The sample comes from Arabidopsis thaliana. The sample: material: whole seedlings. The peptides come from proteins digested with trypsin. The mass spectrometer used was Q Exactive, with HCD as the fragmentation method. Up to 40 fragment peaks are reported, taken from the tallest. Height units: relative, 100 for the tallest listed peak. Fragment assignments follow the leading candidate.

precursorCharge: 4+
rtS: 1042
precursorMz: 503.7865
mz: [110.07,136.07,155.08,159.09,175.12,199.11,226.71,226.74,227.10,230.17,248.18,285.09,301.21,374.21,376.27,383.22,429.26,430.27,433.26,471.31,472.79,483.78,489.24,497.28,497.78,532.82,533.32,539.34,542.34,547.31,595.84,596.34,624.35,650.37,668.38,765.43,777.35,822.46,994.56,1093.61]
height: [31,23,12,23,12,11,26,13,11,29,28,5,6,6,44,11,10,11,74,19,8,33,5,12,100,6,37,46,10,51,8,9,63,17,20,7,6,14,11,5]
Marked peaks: y1 376.27, y2 539.34, y3 668.38, y4 765.43, y4++ 383.22, y5 822.46, b3++ 433.26, b4 994.56, b4++ 497.78, b5++ 547.31, b6++ 595.84, b7++ 624.35, y3-H2O 650.37, y4-H2O++ 374.21, internal PG 155.08, internal PE-CO 199.11, internal PE 227.10, immonium Y 136.07, intact tag 230.17, b6++ 13C 596.34
Top hit: (+229.16)-K(+229.16)YDEVPGPEYK(+229.16)
Confidence: 0.99
Molecular formula: C85[13C]12H149N16[15N]3O26
Explained intensity: 65%
Bond coverage: 8 of 10
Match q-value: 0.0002